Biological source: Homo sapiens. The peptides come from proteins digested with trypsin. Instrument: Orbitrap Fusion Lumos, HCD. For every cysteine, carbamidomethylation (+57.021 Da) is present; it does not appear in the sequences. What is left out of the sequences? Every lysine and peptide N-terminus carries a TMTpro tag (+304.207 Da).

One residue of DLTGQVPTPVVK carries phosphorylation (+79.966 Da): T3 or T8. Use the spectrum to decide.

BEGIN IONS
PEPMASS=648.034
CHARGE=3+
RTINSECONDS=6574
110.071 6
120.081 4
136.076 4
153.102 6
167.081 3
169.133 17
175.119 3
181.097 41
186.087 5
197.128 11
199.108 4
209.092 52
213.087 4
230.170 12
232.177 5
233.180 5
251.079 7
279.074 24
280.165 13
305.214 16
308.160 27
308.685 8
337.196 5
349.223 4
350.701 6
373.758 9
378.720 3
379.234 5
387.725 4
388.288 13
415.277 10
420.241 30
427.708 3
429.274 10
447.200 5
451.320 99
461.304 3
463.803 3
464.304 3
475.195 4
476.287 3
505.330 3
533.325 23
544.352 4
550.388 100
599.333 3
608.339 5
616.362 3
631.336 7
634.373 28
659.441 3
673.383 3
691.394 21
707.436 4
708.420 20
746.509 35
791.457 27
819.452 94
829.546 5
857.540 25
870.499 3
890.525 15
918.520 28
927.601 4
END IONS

T8, not T3, is consistent with b3 at 634.373, b5 at 819.452 and b6 at 918.520. The residue carrying it is T8: DLTGQVPT[Phospho]PVVK.

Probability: 0.99
Fragment annotation:
int. VP-28 169.133
int. GQ 186.087
int. VP 197.128
int. PT[Phospho]-28 251.079
int. PT[Phospho] 279.074
whole tag 305.214
y4(2+) 373.758
y5-98(2+) 415.277
b1 420.241
y1 451.320
y6-98(2+) 463.803
y6-98(2+)+i 464.304
int. VPT[Phospho]P 475.195
a2 505.330
b2 533.325
y2 550.388
b3-18 616.362
b3 634.373
b4-18 673.383
b4 691.394
y4 746.509
a5 791.457
b5 819.452
y5-98 829.546
a6 890.525
b6 918.520